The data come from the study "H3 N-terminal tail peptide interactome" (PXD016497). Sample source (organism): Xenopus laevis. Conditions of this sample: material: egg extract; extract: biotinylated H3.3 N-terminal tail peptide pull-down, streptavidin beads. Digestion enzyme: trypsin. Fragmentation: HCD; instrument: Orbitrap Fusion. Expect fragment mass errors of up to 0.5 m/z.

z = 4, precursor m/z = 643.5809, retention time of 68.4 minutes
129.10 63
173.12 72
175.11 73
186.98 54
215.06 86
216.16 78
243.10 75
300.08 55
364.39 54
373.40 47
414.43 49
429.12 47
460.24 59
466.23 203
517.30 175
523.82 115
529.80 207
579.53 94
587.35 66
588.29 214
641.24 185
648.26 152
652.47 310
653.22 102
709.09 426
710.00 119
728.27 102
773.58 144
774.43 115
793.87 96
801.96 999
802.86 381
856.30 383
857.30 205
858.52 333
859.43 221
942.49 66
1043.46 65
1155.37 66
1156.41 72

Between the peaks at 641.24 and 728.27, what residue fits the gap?
A difference of 87.03 is observed; it matches serine (S), residue mass 87.03.

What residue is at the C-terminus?
R, that is, arginine.

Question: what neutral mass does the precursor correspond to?
2570.294 Da, the result of (m/z minus 1.00728) times 4.

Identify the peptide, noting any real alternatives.
IRELESQIGELQEDLESERAAR
Match confidence: 0.99

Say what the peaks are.
y_14(2+) at 801.96, y_12(2+) at 709.09, b_7 at 856.30, y_15(2+) at 858.52, y_11(2+) at 652.47, y_10(2+) at 588.29, b_7 iso1 at 857.30, y_8(2+) at 466.23, b_5 at 641.24, y_13(2+) at 773.58, y_9(2+) at 523.82, b_6 at 728.27, y_1 at 175.11, b_10 at 1155.37, y_3-NH3 at 300.08